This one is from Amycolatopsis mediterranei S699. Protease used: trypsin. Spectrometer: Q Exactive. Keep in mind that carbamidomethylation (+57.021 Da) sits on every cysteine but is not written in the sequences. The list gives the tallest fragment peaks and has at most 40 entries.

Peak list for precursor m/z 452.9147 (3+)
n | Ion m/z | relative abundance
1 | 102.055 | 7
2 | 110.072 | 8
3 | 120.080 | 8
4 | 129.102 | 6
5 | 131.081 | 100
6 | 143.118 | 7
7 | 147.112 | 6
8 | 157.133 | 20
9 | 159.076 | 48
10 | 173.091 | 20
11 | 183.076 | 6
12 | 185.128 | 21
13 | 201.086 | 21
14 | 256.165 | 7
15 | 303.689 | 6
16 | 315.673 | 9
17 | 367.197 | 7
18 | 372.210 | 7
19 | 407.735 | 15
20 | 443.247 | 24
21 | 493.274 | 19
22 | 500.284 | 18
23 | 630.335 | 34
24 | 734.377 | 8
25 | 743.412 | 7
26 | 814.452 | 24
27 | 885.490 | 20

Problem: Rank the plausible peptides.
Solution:
* SAEALAALHAAGFK [firm]

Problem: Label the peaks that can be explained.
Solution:
imm(E): 102.055
imm(H): 110.072
imm(F): 120.080
y1-H2O: 129.102
a2: 131.081
y1: 147.112
int(AL-CO): 157.133
b2: 159.076
int(AE-CO): 173.091
int(AE-H2O): 183.076
int(AL): 185.128
int(AE): 201.086
int(ALA): 256.165
y6++: 315.673
y7++: 372.210
y8++: 407.735
y9++: 443.247
y5: 493.274
y6: 630.335
y7: 743.412
y8: 814.452
y9: 885.490

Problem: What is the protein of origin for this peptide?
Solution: Probable adenylyltransferase/sulfurtransferase MoeZ (RAM_05685, A0A9R0U6I5), residues 355 to 368.

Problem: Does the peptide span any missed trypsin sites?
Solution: The peptide contains none.

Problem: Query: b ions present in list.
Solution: b2.